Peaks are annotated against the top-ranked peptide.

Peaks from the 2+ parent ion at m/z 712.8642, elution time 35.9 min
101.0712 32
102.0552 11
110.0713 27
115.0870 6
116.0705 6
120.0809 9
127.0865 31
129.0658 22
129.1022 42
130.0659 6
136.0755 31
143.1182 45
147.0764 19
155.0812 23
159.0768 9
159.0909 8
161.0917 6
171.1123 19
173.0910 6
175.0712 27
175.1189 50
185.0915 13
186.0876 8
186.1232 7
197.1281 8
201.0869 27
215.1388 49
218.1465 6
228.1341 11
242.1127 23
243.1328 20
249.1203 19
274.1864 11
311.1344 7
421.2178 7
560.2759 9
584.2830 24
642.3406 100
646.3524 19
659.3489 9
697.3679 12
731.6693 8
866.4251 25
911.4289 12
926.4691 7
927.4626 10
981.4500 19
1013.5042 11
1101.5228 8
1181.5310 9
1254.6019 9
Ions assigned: 175.1189 [y1] | 143.1182 [a2] | 101.0712 [imm. Q] | 136.0755 [imm. Y] | 584.2830 [y4] | 242.1127 [int GPS] | 171.1123 [b2] | 697.3679 [y5] | 274.1864 [y2] | 1013.5042 [y8] | 228.1341 [b3] | 1254.6019 [y11] | 926.4691 [y7] | 421.2178 [y3]
Sequence: AVGPSSTQLYM(ox)VR, 0.99
Modifications: oxidation on M11; Molecular formula: C61H101N17O20S; Error: +0.6 ppm; Matched intensity: 31%; Cleavages seen: 9 of 12; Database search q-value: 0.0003; Protein match: Cytoplasmic FMR1-interacting protein 1 (CYFIP1, Q7L576); Observed mass: 1423.714 Da

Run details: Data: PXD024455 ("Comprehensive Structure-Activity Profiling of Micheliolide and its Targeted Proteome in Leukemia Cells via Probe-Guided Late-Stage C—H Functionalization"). Biological source: Homo sapiens. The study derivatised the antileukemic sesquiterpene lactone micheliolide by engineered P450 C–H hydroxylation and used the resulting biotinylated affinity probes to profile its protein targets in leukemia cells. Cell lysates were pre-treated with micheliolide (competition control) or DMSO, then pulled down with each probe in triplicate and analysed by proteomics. Sample conditions: strain: M9-ENL1; material: cell lysate; extract: neutravidin pull-down with biotinylated micheliolide probe. The digesting enzyme was trypsin. Setup: Q Exactive Plus, HCD.